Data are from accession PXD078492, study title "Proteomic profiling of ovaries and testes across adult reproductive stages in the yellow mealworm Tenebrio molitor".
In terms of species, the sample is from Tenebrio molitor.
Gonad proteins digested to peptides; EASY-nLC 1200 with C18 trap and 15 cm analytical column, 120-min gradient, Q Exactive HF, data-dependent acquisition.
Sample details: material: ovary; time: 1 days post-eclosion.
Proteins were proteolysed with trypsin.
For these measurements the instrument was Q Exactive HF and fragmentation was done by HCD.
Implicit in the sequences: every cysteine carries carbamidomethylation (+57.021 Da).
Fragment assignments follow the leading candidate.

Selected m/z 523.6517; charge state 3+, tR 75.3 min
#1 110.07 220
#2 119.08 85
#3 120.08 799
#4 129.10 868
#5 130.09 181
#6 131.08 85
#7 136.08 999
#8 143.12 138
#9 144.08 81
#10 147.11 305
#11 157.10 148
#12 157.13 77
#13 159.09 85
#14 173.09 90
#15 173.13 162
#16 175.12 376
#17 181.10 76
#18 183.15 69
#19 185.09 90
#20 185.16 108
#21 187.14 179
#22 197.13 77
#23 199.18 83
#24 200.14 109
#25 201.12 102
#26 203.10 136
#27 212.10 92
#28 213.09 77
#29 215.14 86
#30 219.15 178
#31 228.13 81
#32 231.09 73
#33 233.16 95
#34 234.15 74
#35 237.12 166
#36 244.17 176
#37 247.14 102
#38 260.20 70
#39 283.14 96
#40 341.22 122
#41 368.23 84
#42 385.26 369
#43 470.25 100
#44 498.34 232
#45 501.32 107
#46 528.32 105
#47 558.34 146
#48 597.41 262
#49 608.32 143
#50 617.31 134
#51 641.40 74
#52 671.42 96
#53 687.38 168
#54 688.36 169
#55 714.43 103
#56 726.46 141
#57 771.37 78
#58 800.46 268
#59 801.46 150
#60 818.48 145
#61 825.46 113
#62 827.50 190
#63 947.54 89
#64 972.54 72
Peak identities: 175.12 [y1 +R]; 385.26 [y3 +PI]; 498.34 [y4 +L]; 597.41 [y5 +V]; 726.46 [y6 +E]; 827.50 [y7 +T]; 528.32 [b5]; 641.40 [b6 +L]; 972.54 [b9 +TTE]; 368.23 [y3-NH3]
Peptide: KVATQLTTEVLPIR
Est. probability: 99%
Alternative assignments: none found
PTMs: none; Molecular formula: C70H125N19O21; Monoisotopic mass: 1567.9297 Da; Source protein: 60S ribosomal protein L13 (GEV33_006890, A0A8J6HJR6); Order not shown by the fragments: K1-Q5, P12-I13